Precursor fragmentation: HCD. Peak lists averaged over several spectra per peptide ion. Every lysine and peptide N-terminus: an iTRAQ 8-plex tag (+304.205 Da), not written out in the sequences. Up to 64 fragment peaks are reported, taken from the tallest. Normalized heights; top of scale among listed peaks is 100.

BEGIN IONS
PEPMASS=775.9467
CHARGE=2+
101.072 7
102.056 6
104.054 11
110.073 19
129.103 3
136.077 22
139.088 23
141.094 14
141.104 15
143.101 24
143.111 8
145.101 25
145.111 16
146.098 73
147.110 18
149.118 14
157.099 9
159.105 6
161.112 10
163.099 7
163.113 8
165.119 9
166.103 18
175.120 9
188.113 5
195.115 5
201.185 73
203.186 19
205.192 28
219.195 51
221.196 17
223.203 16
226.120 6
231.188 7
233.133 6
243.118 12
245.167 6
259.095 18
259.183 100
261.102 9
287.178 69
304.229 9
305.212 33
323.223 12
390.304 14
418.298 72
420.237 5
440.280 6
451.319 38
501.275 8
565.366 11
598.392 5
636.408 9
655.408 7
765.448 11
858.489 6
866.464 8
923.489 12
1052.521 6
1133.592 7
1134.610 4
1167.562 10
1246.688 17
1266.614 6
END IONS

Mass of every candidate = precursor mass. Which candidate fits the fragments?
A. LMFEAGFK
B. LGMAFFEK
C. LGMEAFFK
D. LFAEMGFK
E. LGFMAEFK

Answer: D

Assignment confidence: 99%
Ion assignments: 451.319 y1, 598.392 y2, 655.408 y3, 1133.592 y7, 418.298 b1, 565.366 b2, 636.408 b3, 765.448 b4, 390.304 a1, 102.056 immonium E, 104.054 immonium M, 305.212 cleaved tag, 1134.610 y7 M+1